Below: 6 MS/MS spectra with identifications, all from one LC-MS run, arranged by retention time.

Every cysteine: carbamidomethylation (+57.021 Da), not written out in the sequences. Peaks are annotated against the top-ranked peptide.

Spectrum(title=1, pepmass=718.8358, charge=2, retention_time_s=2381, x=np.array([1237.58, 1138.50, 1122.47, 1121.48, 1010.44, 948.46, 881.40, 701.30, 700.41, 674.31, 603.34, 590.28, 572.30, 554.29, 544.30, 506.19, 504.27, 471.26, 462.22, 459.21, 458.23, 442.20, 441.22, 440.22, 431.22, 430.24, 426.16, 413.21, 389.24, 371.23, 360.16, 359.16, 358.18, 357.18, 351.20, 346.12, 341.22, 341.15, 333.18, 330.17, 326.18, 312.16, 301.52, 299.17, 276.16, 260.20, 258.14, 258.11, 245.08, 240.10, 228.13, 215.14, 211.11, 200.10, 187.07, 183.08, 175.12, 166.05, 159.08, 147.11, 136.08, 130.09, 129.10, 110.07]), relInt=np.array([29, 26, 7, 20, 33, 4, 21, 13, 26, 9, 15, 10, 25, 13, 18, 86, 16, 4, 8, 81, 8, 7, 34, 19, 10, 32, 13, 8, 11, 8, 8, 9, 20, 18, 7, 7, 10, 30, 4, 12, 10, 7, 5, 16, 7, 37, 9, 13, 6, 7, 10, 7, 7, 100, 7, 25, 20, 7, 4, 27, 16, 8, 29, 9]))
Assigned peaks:
y1 147.11
y3 333.18
y4 462.22
y5 590.28
y7 881.40
y8 1010.44
y9 1138.50
y10 1237.58
b2 200.10
b3 299.17
y1-H2O 129.10
y1-NH3 130.09
y6-NH3 701.30
y9-NH3 1121.48
y11-H2O 2+ 674.31
b2-NH3 183.08
internal-VQE 357.18
Imm-Y 136.08
Assignment: AQVQEYQQEADK
Match confidence: near certain, 99%
Modifications: none

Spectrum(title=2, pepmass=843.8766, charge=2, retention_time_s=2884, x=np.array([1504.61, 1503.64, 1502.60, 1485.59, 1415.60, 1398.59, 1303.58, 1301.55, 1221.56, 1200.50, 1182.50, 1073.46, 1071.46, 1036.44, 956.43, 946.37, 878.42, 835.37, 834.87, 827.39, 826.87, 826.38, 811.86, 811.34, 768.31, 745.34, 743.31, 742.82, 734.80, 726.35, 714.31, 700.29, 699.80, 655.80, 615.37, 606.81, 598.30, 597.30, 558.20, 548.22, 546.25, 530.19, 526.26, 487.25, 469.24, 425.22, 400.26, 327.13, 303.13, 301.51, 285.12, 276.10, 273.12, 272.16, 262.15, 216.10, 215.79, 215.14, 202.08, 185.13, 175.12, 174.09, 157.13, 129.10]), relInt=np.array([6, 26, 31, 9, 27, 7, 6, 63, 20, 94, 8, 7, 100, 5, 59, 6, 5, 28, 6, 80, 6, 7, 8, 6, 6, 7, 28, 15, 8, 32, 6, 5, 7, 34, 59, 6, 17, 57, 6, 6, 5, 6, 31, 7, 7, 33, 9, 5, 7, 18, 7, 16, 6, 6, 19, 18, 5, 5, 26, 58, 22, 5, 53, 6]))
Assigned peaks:
y1 175.12
y2 262.15
y3 425.22
y4 526.26
y5 597.30
y6 726.35
y7 827.39
y8 956.43
y9 1071.46
y10 1200.50
y11 1301.55
y12 1415.60
b2 185.13
b3 272.16
b5 487.25
y10-H2O 1182.50
y13-NH3 1485.59
y13-NH3 2+ 743.31
b5-H2O 469.24
b7-NH3 714.31
a2 157.13
parent-H2O 2+ 834.87
parent-NH3 2+ 835.37
internal-SN-CO 174.09
internal-SN 202.08
internal-NT 216.10
internal-ASN 273.12
internal-SNT-H2O 285.12
internal-SNT 303.13
Assignment: LASNTEDETEATYSR
Match confidence: near certain, 99%
Modifications: none

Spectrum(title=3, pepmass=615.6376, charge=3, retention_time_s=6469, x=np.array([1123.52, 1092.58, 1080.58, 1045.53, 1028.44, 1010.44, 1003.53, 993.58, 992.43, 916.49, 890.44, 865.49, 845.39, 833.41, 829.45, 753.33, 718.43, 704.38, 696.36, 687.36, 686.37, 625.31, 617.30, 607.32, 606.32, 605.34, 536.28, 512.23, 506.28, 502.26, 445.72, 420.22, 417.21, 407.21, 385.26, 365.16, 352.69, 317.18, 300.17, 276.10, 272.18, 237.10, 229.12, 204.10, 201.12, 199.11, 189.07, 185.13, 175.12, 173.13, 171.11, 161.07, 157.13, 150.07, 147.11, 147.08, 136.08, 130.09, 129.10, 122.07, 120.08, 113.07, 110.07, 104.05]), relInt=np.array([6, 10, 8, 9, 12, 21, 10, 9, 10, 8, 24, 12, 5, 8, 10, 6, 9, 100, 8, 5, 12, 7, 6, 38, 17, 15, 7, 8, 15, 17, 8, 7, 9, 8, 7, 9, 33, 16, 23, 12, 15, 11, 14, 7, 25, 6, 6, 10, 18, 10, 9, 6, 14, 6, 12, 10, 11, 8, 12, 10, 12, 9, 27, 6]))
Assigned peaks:
y1 175.12
y3 407.21
y4 506.28
y5 607.32
y6 704.38
y6 2+ 352.69
y10 1092.58
b2 189.07
b7 753.33
b10 1028.44
y6-H2O 686.37
y6-NH3 687.36
b10-H2O 1010.44
b11-H2O 1123.52
a2 161.07
Imm-M 104.05
Imm-H 110.07
Assignment: GMLQAHDTSSLPTVTMR
Match confidence: near certain, 99%
Modifications: none

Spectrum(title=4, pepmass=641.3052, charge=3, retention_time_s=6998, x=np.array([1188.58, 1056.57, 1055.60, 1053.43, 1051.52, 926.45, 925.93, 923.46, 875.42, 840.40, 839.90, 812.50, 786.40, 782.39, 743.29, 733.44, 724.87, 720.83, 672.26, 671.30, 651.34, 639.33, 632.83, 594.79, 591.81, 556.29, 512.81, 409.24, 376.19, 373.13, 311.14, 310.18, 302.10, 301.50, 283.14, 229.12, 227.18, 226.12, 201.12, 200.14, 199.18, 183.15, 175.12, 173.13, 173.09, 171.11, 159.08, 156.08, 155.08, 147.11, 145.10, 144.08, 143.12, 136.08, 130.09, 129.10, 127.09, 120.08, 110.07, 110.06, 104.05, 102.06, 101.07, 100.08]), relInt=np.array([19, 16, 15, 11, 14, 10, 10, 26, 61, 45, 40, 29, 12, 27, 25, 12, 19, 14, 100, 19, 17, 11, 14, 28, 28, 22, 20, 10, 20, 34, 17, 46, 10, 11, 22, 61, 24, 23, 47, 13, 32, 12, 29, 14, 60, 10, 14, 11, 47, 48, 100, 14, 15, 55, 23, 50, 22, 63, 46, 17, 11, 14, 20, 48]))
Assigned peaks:
y1 147.11
y2 310.18
y3 409.24
y5 639.33
y6 786.40
y7 923.46
y8 1051.52
y9 1188.58
y9 2+ 594.79
y10 2+ 651.34
y11 2+ 724.87
y12 2+ 782.39
y13 2+ 839.90
y14 2+ 875.42
y15 2+ 925.93
b2 173.09
y1-H2O 129.10
y1-NH3 130.09
b2-H2O 155.08
b3-H2O 226.12
a2 145.10
internal-EV-CO 201.12
internal-EV 229.12
internal-ADD 302.10
internal-DFI 376.19
Imm-Q 101.07
Imm-E 102.06
Imm-H 110.07
Imm-F 120.08
Imm-Y 136.08
y13 2+ isotope 840.40
Assignment: ATADDFIHQHFTEVYK
Match confidence: near certain, 99%
Modifications: none

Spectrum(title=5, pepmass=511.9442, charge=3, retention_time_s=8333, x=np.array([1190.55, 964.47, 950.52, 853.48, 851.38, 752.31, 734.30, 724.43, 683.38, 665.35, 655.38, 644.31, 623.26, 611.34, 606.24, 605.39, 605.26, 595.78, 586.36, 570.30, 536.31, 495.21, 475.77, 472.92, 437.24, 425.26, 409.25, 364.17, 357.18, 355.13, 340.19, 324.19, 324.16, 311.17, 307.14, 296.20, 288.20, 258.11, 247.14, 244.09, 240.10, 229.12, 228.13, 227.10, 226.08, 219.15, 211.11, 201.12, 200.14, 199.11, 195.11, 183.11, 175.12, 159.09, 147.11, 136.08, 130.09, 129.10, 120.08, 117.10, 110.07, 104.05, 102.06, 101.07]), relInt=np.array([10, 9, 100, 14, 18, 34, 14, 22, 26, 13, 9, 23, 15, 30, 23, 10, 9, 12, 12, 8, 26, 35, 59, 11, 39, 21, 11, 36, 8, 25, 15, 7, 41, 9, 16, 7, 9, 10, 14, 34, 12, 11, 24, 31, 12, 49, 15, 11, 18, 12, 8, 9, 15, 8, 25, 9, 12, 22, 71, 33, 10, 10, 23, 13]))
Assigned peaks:
y1 175.12
y2 288.20
y3 425.26
y4 611.34
y5 724.43
y6 853.48
y7 950.52
y7 2+ 475.77
b2 228.13
b3 357.18
b2-NH3 211.11
a2 200.14
internal-LPE 340.19
Imm-Q 101.07
Imm-E 102.06
Imm-H 110.07
Imm-W 159.09
Assignment: VQENLPELWHLR
Match confidence: near certain, 99%
Modifications: none
Likely also present: VFPPEIVEQMGCK (3+), giving y1 147.11, b2 247.14, y2 307.14, y3 364.17, y4 495.21, b5 570.30, y5 623.26, b6 683.38, y6 752.31, y7 851.38, y8 964.47, y10 1190.55

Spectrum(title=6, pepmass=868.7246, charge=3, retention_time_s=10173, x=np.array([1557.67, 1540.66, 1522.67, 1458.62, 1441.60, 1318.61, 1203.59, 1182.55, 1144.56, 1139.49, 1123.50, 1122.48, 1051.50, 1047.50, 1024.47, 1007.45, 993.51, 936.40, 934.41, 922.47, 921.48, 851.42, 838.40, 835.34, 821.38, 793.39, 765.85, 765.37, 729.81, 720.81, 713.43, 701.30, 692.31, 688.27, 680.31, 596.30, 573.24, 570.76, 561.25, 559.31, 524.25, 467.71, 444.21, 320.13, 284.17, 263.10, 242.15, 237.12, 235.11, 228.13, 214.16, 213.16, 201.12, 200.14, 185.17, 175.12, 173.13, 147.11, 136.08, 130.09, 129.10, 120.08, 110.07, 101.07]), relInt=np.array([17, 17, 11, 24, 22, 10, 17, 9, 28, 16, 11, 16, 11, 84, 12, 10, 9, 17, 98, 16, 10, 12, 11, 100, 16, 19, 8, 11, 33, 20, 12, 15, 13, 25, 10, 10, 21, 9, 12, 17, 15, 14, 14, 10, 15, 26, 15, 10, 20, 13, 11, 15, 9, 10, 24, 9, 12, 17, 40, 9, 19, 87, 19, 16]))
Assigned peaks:
y1 147.11
y2 284.17
y3 444.21
y4 573.24
y5 688.27
y6 835.34
y7 934.41
y7 2+ 467.71
y8 1047.50
y8 2+ 524.25
y10 1203.59
y11 1318.61
b2 242.15
b6 838.40
b8 1024.47
b9 1139.49
b11 2+ 701.30
b12 1458.62
b12 2+ 729.81
b13 1557.67
y1-H2O 129.10
y1-NH3 130.09
b6-NH3 821.38
b8-NH3 1007.45
b9-NH3 1122.48
b9-H2O 2+ 561.25
b12-NH3 1441.60
b12-H2O 2+ 720.81
b13-NH3 1540.66
a1 101.07
a2 214.16
internal-VI-CO 185.17
internal-VI 213.16
internal-DF-CO 235.11
internal-DF 263.10
internal-FDG 320.13
Imm-H 110.07
Imm-F 120.08
Assignment: QLLHWCGEDFDGVIVFDECHK
Match confidence: near certain, 99%
Modifications: only the fixed ones

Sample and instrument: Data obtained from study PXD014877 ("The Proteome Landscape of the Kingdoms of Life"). A survey of the proteomes of about 100 taxonomically diverse organisms from all kingdoms of life (bacteria, archaea, protists, fungi, plants, animals), measured with one standardized workflow using a microstructured chromatography column. Eukaryotic digests were split into 8 high-pH reversed-phase fractions, while prokaryotes were measured as single runs. The data are used to compare proteome composition across species and to train peptide property prediction. Sample conditions: organism: Gallus gallus; fraction: high-pH fraction 7. Protease for the digest: trypsin. The peptide ions were fragmented by HCD; the mass spectrometer was Q Exactive.